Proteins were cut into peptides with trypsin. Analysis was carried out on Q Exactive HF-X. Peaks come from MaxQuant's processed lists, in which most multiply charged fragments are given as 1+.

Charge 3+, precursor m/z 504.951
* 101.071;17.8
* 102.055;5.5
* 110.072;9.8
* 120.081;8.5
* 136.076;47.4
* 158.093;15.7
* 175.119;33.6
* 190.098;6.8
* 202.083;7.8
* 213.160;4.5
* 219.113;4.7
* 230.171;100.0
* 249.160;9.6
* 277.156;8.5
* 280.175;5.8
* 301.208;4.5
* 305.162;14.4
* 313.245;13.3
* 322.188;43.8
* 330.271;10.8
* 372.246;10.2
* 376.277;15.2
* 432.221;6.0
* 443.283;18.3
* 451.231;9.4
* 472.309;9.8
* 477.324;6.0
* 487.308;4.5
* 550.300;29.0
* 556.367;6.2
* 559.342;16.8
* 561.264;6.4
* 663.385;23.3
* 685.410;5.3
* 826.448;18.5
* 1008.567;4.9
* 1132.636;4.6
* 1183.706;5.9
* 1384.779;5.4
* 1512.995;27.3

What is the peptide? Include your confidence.
- GASNK(+229.16)YLVEFR	high, 99%

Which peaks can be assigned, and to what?
mz,ion
230.171,intact tag
136.076,imm. Y
322.188,y2
175.119,y1
550.300,y4
663.385,y5
826.448,y6
101.071,a2
559.342,int(SNK(+229.16))
158.093,y1-17
305.162,y2-17
472.309,int(NK(+229.16))
249.160,int(YL-28)
451.231,y3
120.081,imm. F
277.156,int(YL)
202.083,int(SN)
1183.706,y7
102.055,imm. E
1384.779,y9
213.160,int(LV)

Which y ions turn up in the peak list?
y1, y2, y3, y4, y5, y6, y7 and y9.

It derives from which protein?
Proteasomal ubiquitin receptor ADRM1 (ADRM1, Q16186), residues 17 to 27.